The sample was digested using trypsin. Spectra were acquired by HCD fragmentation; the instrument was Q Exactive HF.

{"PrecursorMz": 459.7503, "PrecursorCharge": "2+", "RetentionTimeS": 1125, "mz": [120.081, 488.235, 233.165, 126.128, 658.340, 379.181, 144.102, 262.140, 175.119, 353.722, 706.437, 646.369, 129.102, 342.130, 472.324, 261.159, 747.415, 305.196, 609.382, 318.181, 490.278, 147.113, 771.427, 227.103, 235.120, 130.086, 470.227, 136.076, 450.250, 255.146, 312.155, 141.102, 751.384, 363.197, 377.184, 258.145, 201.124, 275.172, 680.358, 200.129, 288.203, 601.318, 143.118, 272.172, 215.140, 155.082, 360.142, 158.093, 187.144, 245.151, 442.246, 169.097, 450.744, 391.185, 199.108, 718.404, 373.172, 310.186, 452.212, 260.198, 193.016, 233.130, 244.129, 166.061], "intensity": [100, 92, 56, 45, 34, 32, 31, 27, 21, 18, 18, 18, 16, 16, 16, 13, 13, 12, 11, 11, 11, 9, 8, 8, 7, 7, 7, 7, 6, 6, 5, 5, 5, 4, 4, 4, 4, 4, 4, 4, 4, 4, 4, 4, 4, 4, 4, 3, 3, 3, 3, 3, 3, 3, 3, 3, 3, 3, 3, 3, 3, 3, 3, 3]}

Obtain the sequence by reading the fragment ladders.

The neutral mass is 917.486 Da for the 2+ precursor at m/z 459.7503.

y ladder from the C-terminus, baseline water + proton = 19.018:
y1 147.113: +128.095 = K
y2 262.140: +115.027 = D
y3 391.185: +129.045 = E
y4 488.235: +97.050 = P
y5 601.318: +113.083 = L/I
y6 658.340: +57.022 = G
y7 771.427: +113.087 = L/I
How far from the last y ion to MH+? 147.07 = F

b ladder from the N-terminus, baseline proton = 1.007:
b2 261.159: +260.152 = a gap that may be F + L/I (this step gives no order)
b3 318.181: +57.022 = G

FLGIPEDK is the matched peptide, and its calculated mass is 917.486 Da. Note that the steps do not separate L from I.

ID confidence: 0.99
Peak assignments: {"120.08": "immonium F", "129.10": "y1-H2O", "130.09": "y1-NH3", "147.11": "y1", "199.11": "PE-CO internal", "227.10": "PE internal", "233.17": "a2", "244.13": "y2-H2O", "261.16": "b2", "262.14": "y2", "318.18": "b3", "342.13": "PED internal", "373.17": "y3-H2O", "391.19": "y3", "450.74": "precursor-H2O++", "470.23": "y4-H2O", "488.24": "y4", "601.32": "y5", "658.34": "y6", "771.43": "y7"}